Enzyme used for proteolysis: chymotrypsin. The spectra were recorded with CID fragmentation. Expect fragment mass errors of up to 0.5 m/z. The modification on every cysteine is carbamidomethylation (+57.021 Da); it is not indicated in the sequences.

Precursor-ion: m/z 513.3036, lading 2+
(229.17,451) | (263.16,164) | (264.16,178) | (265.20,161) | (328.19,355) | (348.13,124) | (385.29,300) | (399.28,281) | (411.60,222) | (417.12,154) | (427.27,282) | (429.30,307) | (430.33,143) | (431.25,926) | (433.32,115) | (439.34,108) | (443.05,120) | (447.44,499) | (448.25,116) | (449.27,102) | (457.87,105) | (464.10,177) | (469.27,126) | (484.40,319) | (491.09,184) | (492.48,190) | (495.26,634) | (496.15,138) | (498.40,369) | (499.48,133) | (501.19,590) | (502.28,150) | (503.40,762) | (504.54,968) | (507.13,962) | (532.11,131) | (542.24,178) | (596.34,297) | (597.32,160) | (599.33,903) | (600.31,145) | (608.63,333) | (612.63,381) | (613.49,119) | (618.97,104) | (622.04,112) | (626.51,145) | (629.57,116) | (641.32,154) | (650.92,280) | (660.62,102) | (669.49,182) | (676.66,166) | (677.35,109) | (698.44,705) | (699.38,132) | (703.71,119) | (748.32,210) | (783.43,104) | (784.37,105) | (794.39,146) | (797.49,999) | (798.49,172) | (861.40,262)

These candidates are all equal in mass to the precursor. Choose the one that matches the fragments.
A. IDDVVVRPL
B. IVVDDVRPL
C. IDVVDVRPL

Answer: C
b and y ions with a match: 9 for A, 10 for B and 12 for C.

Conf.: 99%
Annotation: {"229.17": "y2 or b2", "328.19": "b3", "385.29": "y3", "427.27": "b4", "484.40": "y4", "504.54": "prec-H2O++", "542.24": "b5", "599.33": "y5", "600.31": "y5 13C", "641.32": "b6", "698.44": "y6", "699.38": "y6 13C", "797.49": "y7", "798.49": "y7 13C"}